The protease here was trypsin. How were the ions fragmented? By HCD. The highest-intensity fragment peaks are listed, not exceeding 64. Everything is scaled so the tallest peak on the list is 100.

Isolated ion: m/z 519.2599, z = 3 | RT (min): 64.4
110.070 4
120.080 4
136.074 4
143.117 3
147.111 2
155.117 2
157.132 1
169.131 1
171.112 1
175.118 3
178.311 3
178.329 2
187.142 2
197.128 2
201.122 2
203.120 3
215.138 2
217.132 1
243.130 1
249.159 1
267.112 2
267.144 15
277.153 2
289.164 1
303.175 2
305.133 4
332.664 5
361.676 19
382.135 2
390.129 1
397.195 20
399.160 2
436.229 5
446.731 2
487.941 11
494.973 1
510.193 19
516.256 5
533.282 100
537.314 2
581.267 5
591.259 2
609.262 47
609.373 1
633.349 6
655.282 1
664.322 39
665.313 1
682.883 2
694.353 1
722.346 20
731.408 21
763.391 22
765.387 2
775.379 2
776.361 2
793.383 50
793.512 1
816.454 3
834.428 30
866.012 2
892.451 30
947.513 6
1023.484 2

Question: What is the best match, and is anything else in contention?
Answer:
- HEDQVLAVMPFNR, near certain

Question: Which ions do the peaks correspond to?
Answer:
175.118	y1
289.164	y2
436.229	y3
533.282	y4
267.144	y4²⁺
664.322	y5
332.664	y5²⁺
763.391	y6
834.428	y7
947.513	y8
382.135	b3
510.193	b4
609.262	b5
305.133	b5²⁺
722.346	b6
361.676	b6²⁺
793.383	b7
397.195	b7²⁺
892.451	b8
446.731	b8²⁺
1023.484	b9
516.256	y4-NH3
775.379	b7-H2O
776.361	b7-NH3
581.267	a5
694.353	a6
765.387	a7
143.117	int. AV-CO
171.112	int. AV
110.070	imm H
120.080	imm F

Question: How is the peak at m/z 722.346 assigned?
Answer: m/z 722.346 is b6: the first 6 residues (HEDQVL), charge 1+.

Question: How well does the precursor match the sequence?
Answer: The computed m/z is 519.2610; the error is therefore -2.2 ppm.

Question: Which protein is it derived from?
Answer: non-specific serine/threonine protein kinase (RHTO0S_02e05160g, A0A061APK5, Rhodotorula toruloides), residues 254 to 266; the same sequence is also encoded elsewhere (other genes: 2).